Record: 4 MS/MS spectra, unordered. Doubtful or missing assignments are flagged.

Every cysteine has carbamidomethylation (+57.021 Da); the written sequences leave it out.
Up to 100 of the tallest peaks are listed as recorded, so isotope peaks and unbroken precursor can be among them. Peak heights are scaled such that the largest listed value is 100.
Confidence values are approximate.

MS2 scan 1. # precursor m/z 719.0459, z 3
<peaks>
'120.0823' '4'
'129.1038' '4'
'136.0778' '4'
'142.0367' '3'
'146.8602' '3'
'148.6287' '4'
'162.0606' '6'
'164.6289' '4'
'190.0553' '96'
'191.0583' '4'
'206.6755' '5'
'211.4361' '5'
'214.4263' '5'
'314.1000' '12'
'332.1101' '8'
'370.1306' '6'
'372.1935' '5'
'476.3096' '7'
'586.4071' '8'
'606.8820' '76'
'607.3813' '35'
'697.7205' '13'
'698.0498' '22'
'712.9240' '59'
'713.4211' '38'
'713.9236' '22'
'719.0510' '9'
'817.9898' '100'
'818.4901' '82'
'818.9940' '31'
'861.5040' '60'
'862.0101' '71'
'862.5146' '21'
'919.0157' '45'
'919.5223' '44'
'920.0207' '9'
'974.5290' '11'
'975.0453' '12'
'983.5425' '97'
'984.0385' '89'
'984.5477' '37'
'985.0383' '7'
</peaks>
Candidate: (+42.01)-M(+15.99)EDSPLPDLRDIELKLGR, 0.90
Protein match: Leucine rich adaptor protein 1-like (LURAP1L, Q8IV03)
Labelled peaks:
162.0606  a1
190.0553  b1
191.0583  b1 M+1
314.1000  internal-EDS-18
332.1101  internal-EDS
370.1306  b3-64
586.4071  y5
606.8820  y10^2
607.3813  y10^2 M+1
712.9240  y12^2
713.4211  y12^2 M+1
713.9236  y12^2 M+2
719.0510  prec^3
817.9898  y14^2
818.4901  y14^2 M+1
818.9940  y14^2 M+2
861.5040  y15^2
862.0101  y15^2 M+1
862.5146  y15^2 M+2
919.0157  y16^2
919.5223  y16^2 M+1
920.0207  y16^2 M+2
974.5290  y17-18^2
975.0453  y17-17^2
983.5425  y17^2
984.0385  y17^2 M+1
984.5477  y17^2 M+2

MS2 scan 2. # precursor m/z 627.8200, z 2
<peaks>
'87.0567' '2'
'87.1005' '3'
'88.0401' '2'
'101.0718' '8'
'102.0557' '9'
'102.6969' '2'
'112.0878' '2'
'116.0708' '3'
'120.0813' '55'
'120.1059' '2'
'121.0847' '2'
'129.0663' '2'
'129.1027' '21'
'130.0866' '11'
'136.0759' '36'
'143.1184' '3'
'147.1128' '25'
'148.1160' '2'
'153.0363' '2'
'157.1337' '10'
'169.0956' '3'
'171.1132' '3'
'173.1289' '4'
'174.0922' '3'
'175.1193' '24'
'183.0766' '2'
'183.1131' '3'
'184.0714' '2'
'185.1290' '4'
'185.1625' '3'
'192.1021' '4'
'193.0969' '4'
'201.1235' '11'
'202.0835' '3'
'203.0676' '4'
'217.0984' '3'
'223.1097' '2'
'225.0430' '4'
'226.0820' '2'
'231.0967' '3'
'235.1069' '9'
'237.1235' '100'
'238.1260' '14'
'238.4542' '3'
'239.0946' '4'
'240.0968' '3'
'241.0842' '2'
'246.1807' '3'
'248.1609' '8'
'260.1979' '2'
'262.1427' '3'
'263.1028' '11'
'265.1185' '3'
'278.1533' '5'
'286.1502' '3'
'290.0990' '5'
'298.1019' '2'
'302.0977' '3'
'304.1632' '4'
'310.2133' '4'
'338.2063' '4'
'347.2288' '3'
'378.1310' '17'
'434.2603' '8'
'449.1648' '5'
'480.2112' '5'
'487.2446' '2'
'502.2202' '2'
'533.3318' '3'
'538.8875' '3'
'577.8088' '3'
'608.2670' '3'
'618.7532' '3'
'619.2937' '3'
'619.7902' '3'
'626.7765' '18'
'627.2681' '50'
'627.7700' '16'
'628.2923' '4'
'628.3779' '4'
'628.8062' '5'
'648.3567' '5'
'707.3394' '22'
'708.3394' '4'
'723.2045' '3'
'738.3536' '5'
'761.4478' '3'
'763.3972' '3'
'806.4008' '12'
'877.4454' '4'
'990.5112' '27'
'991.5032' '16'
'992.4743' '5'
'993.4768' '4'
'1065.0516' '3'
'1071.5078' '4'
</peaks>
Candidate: TYN(+0.98)NLDVSVTK, 0.60; or TYNN(+0.98)LDVSVTK, 0.25
The fragments leave the site open.
Protein match: 5'-AMP-activated protein kinase subunit gamma-1 (PRKAG1, P54619)
Labelled peaks (best match):
87.0567  immonium N
88.0401  immonium D
129.1027  y1-18
130.0866  y1-17
136.0759  immonium Y
147.1128  y1
148.1160  y1 M+1
237.1235  a2
238.1260  a2 M+1
248.1609  y2
265.1185  b2
347.2288  y3
434.2603  y4
487.2446  y9-17^2
533.3318  y5
648.3567  y6
761.4478  y7
990.5112  y9

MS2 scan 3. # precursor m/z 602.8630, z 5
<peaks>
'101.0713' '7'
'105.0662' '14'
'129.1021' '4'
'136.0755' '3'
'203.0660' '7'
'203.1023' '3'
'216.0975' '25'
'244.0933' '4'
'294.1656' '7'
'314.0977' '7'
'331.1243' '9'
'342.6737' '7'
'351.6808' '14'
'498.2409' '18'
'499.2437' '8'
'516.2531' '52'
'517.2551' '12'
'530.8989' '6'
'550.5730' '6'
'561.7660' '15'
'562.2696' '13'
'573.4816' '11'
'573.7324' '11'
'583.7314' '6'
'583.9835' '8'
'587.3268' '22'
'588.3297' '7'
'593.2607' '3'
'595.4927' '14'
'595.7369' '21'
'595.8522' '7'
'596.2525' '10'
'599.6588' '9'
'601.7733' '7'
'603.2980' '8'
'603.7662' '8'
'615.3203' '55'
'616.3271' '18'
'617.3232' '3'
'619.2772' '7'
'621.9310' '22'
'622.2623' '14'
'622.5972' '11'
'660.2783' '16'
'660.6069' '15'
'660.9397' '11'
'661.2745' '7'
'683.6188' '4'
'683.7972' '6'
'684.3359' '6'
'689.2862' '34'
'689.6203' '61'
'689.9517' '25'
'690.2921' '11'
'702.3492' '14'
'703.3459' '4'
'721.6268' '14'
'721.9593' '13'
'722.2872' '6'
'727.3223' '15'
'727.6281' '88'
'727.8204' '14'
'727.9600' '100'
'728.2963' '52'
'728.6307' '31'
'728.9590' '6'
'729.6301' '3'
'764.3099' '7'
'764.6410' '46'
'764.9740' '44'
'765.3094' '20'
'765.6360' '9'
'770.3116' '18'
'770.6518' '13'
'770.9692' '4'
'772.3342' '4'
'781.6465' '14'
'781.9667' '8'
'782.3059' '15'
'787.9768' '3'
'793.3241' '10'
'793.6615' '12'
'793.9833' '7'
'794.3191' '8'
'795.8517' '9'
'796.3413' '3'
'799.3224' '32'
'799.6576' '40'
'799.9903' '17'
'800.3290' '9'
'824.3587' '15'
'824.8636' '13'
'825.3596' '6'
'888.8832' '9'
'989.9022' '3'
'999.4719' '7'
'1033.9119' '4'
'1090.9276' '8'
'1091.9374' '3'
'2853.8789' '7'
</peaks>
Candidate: RQGSSVSQDSDSEGHSEDSERWSGSASR, 0.99
Protein match: Filaggrin (FLG, P20930)
Labelled peaks:
101.0713  immonium Q
203.0660  internal-DS
216.0975  internal-SQ
244.0933  internal-QD
331.1243  internal-SQD
342.6737  b7-18^2
351.6808  b7^2
498.2409  b5-18
499.2437  b5-18 M+1
516.2531  b5
517.2551  b5 M+1
530.8989  y14^3
561.7660  y10^2
562.2696  y10^2 M+1
587.3268  a6
588.3297  a6 M+1
615.3203  b6
616.3271  b6 M+1
619.2772  y11^2
621.9310  y17^3
622.2623  y17^3 M+1
622.5972  y17^3 M+2
660.2783  y18^3
660.6069  y18^3 M+1
660.9397  y18^3 M+2
661.2745  y18^3 M+3
683.7972  y12^2
684.3359  b7-18
689.2862  y19^3
689.6203  y19^3 M+1
689.9517  y19^3 M+2
690.2921  y19^3 M+3
702.3492  b7
703.3459  b7 M+1
727.3223  y13^2
727.6281  y20^3
727.8204  y13^2 M+1
727.9600  y20^3 M+1
728.2963  y20^3 M+2
728.6307  y20^3 M+3
770.3116  y21^3
770.6518  y21^3 M+1
795.8517  y14^2
799.3224  y22^3
799.6576  y22^3 M+1
799.9903  y22^3 M+2
800.3290  y22^3 M+3
824.3587  y15^2
824.8636  y15^2 M+1
825.3596  y15^2 M+2
888.8832  y16^2
989.9022  y18^2
1090.9276  y20^2

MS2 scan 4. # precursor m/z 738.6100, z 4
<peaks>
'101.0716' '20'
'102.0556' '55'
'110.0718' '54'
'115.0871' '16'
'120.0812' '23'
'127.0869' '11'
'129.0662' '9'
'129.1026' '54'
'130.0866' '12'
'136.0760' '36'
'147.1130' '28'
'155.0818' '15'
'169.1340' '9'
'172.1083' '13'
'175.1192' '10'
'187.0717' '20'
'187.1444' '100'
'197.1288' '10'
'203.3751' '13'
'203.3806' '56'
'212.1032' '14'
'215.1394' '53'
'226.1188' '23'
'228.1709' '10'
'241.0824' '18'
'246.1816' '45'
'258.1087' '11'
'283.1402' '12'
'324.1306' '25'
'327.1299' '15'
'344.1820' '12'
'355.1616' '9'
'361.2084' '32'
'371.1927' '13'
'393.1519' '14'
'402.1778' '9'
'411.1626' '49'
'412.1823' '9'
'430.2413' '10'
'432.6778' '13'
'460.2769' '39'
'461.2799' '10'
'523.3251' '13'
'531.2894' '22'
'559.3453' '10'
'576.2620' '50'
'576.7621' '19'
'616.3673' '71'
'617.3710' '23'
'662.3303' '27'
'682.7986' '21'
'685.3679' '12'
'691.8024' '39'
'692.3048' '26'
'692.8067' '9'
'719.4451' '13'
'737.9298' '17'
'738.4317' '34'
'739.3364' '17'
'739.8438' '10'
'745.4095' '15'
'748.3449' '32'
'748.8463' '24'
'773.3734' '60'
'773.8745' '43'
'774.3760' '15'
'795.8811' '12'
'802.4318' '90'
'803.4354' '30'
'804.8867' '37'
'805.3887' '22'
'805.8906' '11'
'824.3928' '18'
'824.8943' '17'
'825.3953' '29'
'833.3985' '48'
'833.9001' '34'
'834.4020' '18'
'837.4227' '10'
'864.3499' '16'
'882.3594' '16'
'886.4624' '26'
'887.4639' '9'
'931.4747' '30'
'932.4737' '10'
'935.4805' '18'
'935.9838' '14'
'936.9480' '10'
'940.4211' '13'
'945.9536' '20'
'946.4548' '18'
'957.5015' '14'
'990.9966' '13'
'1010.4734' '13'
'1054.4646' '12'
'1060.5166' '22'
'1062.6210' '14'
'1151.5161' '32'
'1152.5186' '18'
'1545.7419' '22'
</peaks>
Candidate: EGHSPEGSTVTYHLLGPQEEGEGVVDVK selected as M+1, 0.90
Protein match: Peroxisomal membrane protein PEX14 (PEX14, O75381)
Labelled peaks:
101.0716  immonium Q
102.0556  a1
110.0718  immonium H
127.0869  internal-GP-28
129.1026  y1-18
130.0866  y1-17
136.0760  immonium Y
147.1130  y1
155.0818  internal-GP
187.0717  b2
226.1188  internal-PQ
228.1709  y2-18
246.1816  y2
258.1087  internal-QE
283.1402  internal-GPQ
324.1306  b3
344.1820  y3-17
355.1616  internal-PQE
361.2084  y3
371.1927  internal-GVVD
393.1519  b4-18
402.1778  internal-TYH
411.1626  b4
412.1823  internal-GPQE
432.6778  b9-18^2
460.2769  y4
461.2799  y4 M+1
559.3453  y5
616.3673  y6
617.3710  y6 M+1
682.7986  b13-18^2
691.8024  b13^2
692.3048  b13^2 M+1
692.8067  b13^2 M+2
745.4095  y7
748.3449  b14^2
748.8463  b14^2 M+1
795.8811  b15-18^2
802.4318  y8
803.4354  y8 M+1
804.8867  b15^2
805.3887  b15^2 M+1
805.8906  b15^2 M+2
824.3928  b16-18^2
824.8943  b16-18^2 M+1
825.3953  b16-18^2 M+2
833.3985  b16^2
833.9001  b16^2 M+1
834.4020  b16^2 M+2
864.3499  b9-18
882.3594  b9
931.4747  y9
932.4737  y9 M+1
936.9480  b18-18^2
945.9536  b18^2
946.4548  b18^2 M+1
1010.4734  b19^2
1060.5166  y10

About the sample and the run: Organism of origin: Homo sapiens. Protein cleavage by trypsin. The technique used to fragment the peptides was HCD.